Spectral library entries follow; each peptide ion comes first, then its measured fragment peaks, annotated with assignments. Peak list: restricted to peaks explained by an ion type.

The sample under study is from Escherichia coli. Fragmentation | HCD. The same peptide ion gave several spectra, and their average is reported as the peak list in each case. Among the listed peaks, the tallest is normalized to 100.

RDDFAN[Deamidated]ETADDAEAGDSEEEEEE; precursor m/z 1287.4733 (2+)
x: 1451.5571; height: 100.0; annotation: b13
x: 259.0923; height: 94.7; annotation: y2-H2O
x: 720.2944; height: 89.1; annotation: b6
x: 1251.4772; height: 71.5; annotation: b11
x: 1522.5942; height: 66.1; annotation: b14
x: 849.3381; height: 55.5; annotation: b7
x: 605.2672; height: 50.8; annotation: b5
x: 1136.4503; height: 49.2; annotation: b10
x: 1694.6433; height: 43.1; annotation: b16
x: 1322.5149; height: 43.1; annotation: b12
x: 388.1351; height: 42.4; annotation: y3-H2O
x: 387.1621; height: 41.1; annotation: b3
x: 1021.4236; height: 31.3; annotation: b9
x: 950.3850; height: 25.5; annotation: b8
x: 1910.7206; height: 24.0; annotation: b18
x: 534.2303; height: 19.6; annotation: b4
x: 2039.7638; height: 19.2; annotation: b19
x: 1579.6150; height: 19.0; annotation: b15
x: 1494.6002; height: 16.3; annotation: a14
x: 277.1030; height: 15.5; annotation: y2
x: 517.1768; height: 15.1; annotation: y4-H2O
x: 2168.8022; height: 13.3; annotation: b20
x: 272.1353; height: 12.0; annotation: b2
x: 1781.6724; height: 11.4; annotation: b17
x: 1123.3893; height: 11.2; annotation: y10
x: 217.0819; height: 10.6; annotation: int SE
x: 577.2726; height: 10.2; annotation: a5
x: 993.4274; height: 10.1; annotation: a9
Confidence in the match: 99%

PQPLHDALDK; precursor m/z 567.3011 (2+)
x: 908.4845; height: 100.0; annotation: y8
x: 226.1187; height: 90.8; annotation: b2
x: 198.1240; height: 42.9; annotation: a2
x: 129.1027; height: 33.2; annotation: y1-H2O
x: 698.3513; height: 30.9; annotation: y6
x: 534.2688; height: 28.6; annotation: int PLHDA
x: 147.1128; height: 21.9; annotation: y1
x: 647.3523; height: 21.2; annotation: int PLHDAL
x: 463.2306; height: 19.4; annotation: int PLHD
x: 130.0865; height: 16.3; annotation: y1-NH3
x: 561.2878; height: 16.3; annotation: y5
x: 446.2612; height: 15.4; annotation: y4
x: 262.1415; height: 15.3; annotation: y2
x: 510.2644; height: 14.4; annotation: y9-NH3²⁺
x: 454.7456; height: 11.7; annotation: y8²⁺
x: 253.0937; height: 11.3; annotation: int HD
x: 890.4697; height: 11.1; annotation: y8-H2O
x: 509.7697; height: 9.6; annotation: y9-H2O²⁺
x: 348.2046; height: 8.2; annotation: int PLH
x: 811.4316; height: 7.0; annotation: y7
x: 349.6773; height: 7.0; annotation: y6²⁺
x: 324.1300; height: 7.0; annotation: int HDA
Confidence in the match: 99%

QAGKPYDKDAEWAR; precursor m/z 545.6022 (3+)
x: 539.9312; height: 100.0; annotation: p-NH3³⁺
x: 625.7942; height: 88.4; annotation: y10²⁺
x: 747.3424; height: 83.7; annotation: y6
x: 539.5989; height: 83.0; annotation: p-H2O³⁺
x: 186.1239; height: 69.2; annotation: int GK
x: 175.1192; height: 48.2; annotation: y1
x: 136.0758; height: 43.8; annotation: imm(Y)
x: 432.2363; height: 41.3; annotation: y3
x: 561.2775; height: 37.0; annotation: y4
x: 200.1032; height: 26.8; annotation: b2
x: 990.4652; height: 25.4; annotation: y8
x: 183.0769; height: 24.2; annotation: b2-NH3
x: 233.1287; height: 22.1; annotation: b5-NH3²⁺
x: 435.7277; height: 18.3; annotation: b8-H2O²⁺
x: 182.0925; height: 18.3; annotation: b2-H2O
x: 172.1081; height: 17.2; annotation: a2
x: 743.3411; height: 17.0; annotation: b7-NH3
x: 376.1502; height: 16.3; annotation: int PYD
x: 718.3525; height: 15.8; annotation: y12²⁺
x: 438.2226; height: 14.8; annotation: y7²⁺
x: 493.7363; height: 13.8; annotation: b9-NH3²⁺
x: 246.1564; height: 13.3; annotation: y2
x: 577.2680; height: 11.5; annotation: y9²⁺
x: 1250.5793; height: 10.9; annotation: y10
x: 753.8728; height: 10.3; annotation: y13²⁺
x: 742.3519; height: 9.5; annotation: b7-H2O
Confidence in the match: 99%

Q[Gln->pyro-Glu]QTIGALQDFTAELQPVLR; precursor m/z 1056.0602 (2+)
x: 484.3245; height: 100.0; annotation: y4
x: 428.2143; height: 86.4; annotation: int ALQD
x: 511.2517; height: 70.8; annotation: b5
x: 582.2882; height: 47.8; annotation: b6
x: 1416.7487; height: 45.1; annotation: y12
x: 1288.6912; height: 42.5; annotation: y11
x: 1529.8336; height: 35.8; annotation: y13
x: 1026.5986; height: 32.4; annotation: y9
x: 1657.8910; height: 31.2; annotation: y15
x: 341.1452; height: 31.0; annotation: b3
x: 454.2288; height: 30.9; annotation: b4
x: 612.3842; height: 29.2; annotation: y5
x: 1173.6622; height: 28.8; annotation: y10
x: 925.5463; height: 26.6; annotation: y8
x: 854.5100; height: 25.9; annotation: y7
x: 725.4716; height: 22.8; annotation: y6
x: 175.1191; height: 19.0; annotation: y1
x: 426.2356; height: 16.4; annotation: a4
x: 695.3707; height: 15.9; annotation: b7
x: 1399.7288; height: 14.9; annotation: y12-NH3
x: 226.1193; height: 14.8; annotation: int QP
Confidence in the match: 99%

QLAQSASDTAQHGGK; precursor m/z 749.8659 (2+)
x: 214.1553; height: 100.0; annotation: a2
x: 398.2149; height: 75.9; annotation: y4
x: 110.0713; height: 50.0; annotation: imm(H)
x: 195.0879; height: 45.1; annotation: int HG
x: 242.1502; height: 40.1; annotation: b2
x: 313.1872; height: 40.0; annotation: b3
x: 261.1558; height: 36.2; annotation: y3
x: 1058.4840; height: 35.5; annotation: y11
x: 509.2472; height: 34.1; annotation: y5-NH3
x: 101.0709; height: 31.4; annotation: a1
x: 200.1031; height: 29.8; annotation: int AQ
x: 900.4135; height: 25.0; annotation: y9
x: 129.1025; height: 24.4; annotation: y1-H2O
x: 698.3587; height: 24.4; annotation: y7
x: 296.1602; height: 24.3; annotation: b3-NH3
x: 224.1395; height: 23.8; annotation: b2-H2O
x: 147.1132; height: 22.0; annotation: y1
x: 971.4596; height: 21.2; annotation: y10
x: 1257.5851; height: 18.2; annotation: y13
x: 295.1766; height: 17.8; annotation: b3-H2O
x: 526.2741; height: 15.4; annotation: y5
x: 597.3104; height: 14.2; annotation: y6
x: 225.1237; height: 13.6; annotation: b2-NH3
x: 813.3879; height: 12.1; annotation: y8
x: 380.2054; height: 11.8; annotation: y4-H2O
x: 266.1254; height: 11.6; annotation: int QH
Confidence in the match: 99%